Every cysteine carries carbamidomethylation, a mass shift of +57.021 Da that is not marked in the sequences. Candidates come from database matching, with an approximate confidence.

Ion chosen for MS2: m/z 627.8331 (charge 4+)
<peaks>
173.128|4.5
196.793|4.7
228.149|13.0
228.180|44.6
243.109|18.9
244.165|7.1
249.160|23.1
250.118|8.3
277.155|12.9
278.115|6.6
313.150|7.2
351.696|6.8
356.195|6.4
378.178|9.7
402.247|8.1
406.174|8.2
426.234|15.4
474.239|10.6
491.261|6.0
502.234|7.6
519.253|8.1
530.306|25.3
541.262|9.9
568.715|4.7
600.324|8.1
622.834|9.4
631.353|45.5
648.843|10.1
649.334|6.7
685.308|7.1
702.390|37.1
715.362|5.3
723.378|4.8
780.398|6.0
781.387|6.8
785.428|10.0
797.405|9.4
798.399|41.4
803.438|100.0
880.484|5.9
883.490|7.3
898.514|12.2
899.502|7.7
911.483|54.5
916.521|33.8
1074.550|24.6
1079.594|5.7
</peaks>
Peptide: IPSQIDSGLYLGANYLTATQNLR
Reliability: very high
Intensity explained: 73% | Protein match: Lactotransferrin (LTF, O77811) | Species: Equus caballus | Measured neutral mass: 2507.303 Da
Assigned peaks: {"243.109": "int QN", "249.160": "int LY-CO", "250.118": "int NY-CO", "277.155": "int LY", "278.115": "int NY", "313.150": "int PSQ", "351.696": "y6++", "356.195": "int QNL", "402.247": "y3", "406.174": "int GANY", "426.234": "b4", "530.306": "y4", "541.262": "int PSQID", "631.353": "y5", "702.390": "y6", "785.428": "y7-H2O", "798.399": "b8", "803.438": "y7", "883.490": "a9", "898.514": "y8-H2O", "899.502": "y8-NH3", "911.483": "b9", "916.521": "y8", "1074.550": "b10", "1079.594": "y9"}

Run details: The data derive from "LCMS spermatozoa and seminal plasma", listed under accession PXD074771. The biological material was derived from Equus caballus. Experimental condition: material: spermatozoa (semen pellet). The protein sample was treated with trypsin for digestion. The fragmentation method was HCD, and the measurements were made on Q Exactive HF.